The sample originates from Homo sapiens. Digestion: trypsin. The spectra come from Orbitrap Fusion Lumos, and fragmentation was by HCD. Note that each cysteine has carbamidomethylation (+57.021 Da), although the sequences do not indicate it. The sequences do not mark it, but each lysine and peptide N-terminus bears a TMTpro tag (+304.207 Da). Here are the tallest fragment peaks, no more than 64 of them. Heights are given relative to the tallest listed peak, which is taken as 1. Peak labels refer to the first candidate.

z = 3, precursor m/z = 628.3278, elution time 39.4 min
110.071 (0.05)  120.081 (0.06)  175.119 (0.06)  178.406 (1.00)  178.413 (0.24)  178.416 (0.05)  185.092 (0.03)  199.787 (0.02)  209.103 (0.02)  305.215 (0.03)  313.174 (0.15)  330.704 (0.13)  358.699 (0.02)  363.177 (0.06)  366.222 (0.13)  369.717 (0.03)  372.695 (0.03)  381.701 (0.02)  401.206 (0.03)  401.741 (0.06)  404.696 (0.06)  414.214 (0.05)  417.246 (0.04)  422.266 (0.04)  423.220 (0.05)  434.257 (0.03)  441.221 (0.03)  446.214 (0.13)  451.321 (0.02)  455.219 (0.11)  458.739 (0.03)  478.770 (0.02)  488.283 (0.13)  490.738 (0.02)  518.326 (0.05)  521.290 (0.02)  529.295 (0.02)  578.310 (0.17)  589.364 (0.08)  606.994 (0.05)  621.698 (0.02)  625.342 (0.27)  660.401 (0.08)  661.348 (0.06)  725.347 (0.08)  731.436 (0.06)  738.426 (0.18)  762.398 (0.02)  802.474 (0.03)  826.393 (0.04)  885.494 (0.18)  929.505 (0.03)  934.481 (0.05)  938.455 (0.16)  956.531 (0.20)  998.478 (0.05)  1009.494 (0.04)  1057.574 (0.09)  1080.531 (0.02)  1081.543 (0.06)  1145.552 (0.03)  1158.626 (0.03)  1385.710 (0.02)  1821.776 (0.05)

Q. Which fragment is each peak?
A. y1 at 175.119 | y3 at 417.246 | y4 at 488.283 | y5 at 625.342 | y5^2 at 313.174 | y6 at 738.426 | y6^2 at 369.717 | y7 at 885.494 | y8 at 956.531 | y8^2 at 478.770 | y9 at 1057.574 | y9^2 at 529.295 | y10 at 1158.626 | b1 at 434.257 | b2 at 521.290 | b3 at 578.310 | b4 at 725.347 | b5 at 826.393 | b7 at 998.478 | b8 at 1145.552 | y13-CH4SO at 1385.710 | b4-CH4SO at 661.348 | b5-CH4SO at 762.398 | b7-CH4SO at 934.481 | b8-CH4SO at 1081.543 | precursor-CH4SO^3 at 606.994 | immonium H at 110.071 | immonium F at 120.081 | whole tag at 305.215

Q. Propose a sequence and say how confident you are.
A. ESGM(+15.99)TTAFIHALER, 0.99

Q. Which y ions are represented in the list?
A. y1, y3, y4, y5, y6, y7, y8, y9 and y10.

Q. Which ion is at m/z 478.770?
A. mz=478.770; ion=y8^2; description=the last 8 residues (AFIHALER), charge 2+

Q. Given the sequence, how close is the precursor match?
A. The deviation from the calculated m/z of 628.3266 is +1.9 ppm.

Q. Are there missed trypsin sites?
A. Missed cleavages: none.